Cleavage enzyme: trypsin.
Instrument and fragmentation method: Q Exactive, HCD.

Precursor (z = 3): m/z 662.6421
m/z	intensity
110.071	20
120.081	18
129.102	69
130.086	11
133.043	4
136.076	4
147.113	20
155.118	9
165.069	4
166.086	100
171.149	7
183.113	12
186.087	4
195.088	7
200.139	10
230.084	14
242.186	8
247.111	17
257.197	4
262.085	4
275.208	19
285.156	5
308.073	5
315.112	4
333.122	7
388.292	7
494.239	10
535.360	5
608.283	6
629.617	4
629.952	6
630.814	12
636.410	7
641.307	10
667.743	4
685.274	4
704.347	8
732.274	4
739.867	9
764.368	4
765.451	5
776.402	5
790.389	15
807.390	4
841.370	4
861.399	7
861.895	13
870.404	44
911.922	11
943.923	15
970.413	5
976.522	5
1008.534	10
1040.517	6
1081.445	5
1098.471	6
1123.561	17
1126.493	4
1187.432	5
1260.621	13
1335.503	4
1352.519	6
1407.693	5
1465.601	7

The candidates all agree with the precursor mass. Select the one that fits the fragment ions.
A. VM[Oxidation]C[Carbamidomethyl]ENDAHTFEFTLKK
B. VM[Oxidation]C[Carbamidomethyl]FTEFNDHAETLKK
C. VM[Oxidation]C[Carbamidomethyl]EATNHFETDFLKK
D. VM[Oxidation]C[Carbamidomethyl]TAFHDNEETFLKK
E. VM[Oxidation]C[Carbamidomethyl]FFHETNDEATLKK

Which one? D, VM[Oxidation]C[Carbamidomethyl]TAFHDNEETFLKK. Ion types: b and y; matched: 9 for A, 7 for B, 8 for C, 17 for D and 7 for E.

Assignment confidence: very high
Marked peaks: y1 147.113, y2 275.208, y3 388.292, y4 535.360, y5 636.410, y6 765.451, y8 1008.534, y9 1123.561, y10 1260.621, y10++ 630.814, y11 1407.693, y11++ 704.347, y12++ 739.867, y13++ 790.389, y14++ 870.404, y15++ 943.923, y15+++ 629.617, b2 247.111, y1-H2O 129.102, y1-NH3 130.086, y2-H2O 257.197, y14-H2O++ 861.399, y14-NH3++ 861.895, y15-CH4SO++ 911.922, b2-CH4SO 183.113, p-CH4SO+++ 641.307, int(LK) 242.186, int(C[Carbamidomethyl]T) 262.085, int(M[Oxidation]C[Carbamidomethyl]) 308.073, int(C[Carbamidomethyl]TA-H2O) 315.112, int(C[Carbamidomethyl]TA) 333.122, immonium H 110.071, immonium F 120.081, immonium C(cam) 133.043, y15+++ isotope 629.952